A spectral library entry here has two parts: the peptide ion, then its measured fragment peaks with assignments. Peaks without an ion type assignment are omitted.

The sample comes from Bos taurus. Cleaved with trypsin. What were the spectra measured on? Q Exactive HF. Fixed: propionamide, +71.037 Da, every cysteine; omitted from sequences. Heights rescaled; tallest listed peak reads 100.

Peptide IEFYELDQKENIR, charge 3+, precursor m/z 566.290
120.080 / 71 = imm. F; 136.075 / 67 = imm. Y; 175.119 / 41 = y1;
215.139 / 100 = a2; 243.134 / 71 = b2; 283.143 / 44 = int FY-CO;
293.112 / 22 = int YE; 311.138 / 19 = int FY; 440.178 / 20 = int EFY;
531.299 / 23 = y4; 572.801 / 31 = y9++; 654.329 / 61 = y10++;
659.381 / 20 = y5; 705.336 / 16 = b11++; 727.869 / 63 = y11++;
728.367 / 66 = y11++ iso1; 783.378 / 20 = y12-H2O++; 783.882 / 32 = y12-NH3++;
787.439 / 25 = y6; 792.388 / 35 = y12++; 902.465 / 46 = y7;
1015.546 / 28 = y8; 1144.596 / 33 = y9
Match probability: 99%

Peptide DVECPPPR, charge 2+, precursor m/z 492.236
70.066 / 12 = imm. P; 72.081 / 18 = imm. V; 84.045 / 11 = imm. E-H2O;
88.040 / 6 = a1; 102.055 / 11 = imm. E; 112.087 / 3 = imm. R-NH3;
175.119 / 19 = y1; 187.108 / 100 = a2; 215.103 / 35 = b2;
233.642 / 8 = y4++; 276.103 / 4 = int EC-CO; 304.096 / 6 = int EC;
320.667 / 3 = y5++; 344.145 / 4 = b3; 369.221 / 6 = y3;
466.277 / 49 = y4; 640.323 / 14 = y5; 769.361 / 9 = y6
Match probability: 99%